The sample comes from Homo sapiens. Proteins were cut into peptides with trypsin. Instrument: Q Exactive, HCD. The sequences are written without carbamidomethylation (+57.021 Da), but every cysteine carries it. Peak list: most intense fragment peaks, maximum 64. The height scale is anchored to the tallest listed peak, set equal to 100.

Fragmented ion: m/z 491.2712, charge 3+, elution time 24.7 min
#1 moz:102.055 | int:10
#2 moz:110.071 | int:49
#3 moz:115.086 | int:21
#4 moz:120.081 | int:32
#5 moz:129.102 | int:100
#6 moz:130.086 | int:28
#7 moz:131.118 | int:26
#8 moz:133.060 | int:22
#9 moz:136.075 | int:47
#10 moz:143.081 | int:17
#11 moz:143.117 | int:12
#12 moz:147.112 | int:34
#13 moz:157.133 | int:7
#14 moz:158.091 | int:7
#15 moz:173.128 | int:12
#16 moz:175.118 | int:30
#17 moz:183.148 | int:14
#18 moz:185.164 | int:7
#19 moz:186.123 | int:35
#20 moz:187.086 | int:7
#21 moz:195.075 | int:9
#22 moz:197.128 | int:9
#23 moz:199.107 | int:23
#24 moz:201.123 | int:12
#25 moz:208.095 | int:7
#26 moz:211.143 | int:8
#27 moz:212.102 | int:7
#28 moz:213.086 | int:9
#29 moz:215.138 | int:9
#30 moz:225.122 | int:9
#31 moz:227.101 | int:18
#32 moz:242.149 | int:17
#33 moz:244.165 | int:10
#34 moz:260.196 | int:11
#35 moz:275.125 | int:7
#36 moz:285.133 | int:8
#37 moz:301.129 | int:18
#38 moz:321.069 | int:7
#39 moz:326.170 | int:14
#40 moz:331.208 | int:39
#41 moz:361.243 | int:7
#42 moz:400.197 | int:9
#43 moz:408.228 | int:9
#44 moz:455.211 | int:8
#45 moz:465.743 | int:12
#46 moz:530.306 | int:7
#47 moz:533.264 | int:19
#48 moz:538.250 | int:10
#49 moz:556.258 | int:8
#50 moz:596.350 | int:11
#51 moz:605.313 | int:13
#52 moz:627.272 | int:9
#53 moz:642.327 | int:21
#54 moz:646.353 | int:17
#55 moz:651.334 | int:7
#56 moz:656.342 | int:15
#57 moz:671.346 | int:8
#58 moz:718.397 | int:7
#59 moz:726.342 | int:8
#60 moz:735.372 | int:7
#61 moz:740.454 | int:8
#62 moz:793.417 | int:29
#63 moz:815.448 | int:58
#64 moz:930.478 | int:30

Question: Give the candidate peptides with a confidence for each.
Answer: LQETGKPLDETLK - 0.99

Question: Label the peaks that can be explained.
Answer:
  102.055 Imm-E
  129.102 y1-H2O
  130.086 y1-NH3
  147.112 y1
  225.122 b2-NH3
  242.149 b2
  260.196 y2
  361.243 y3
  408.228 y7 2+
  455.211 b4-NH3
  605.313 y5
  671.346 y12-NH3 2+
  718.397 y6
  815.448 y7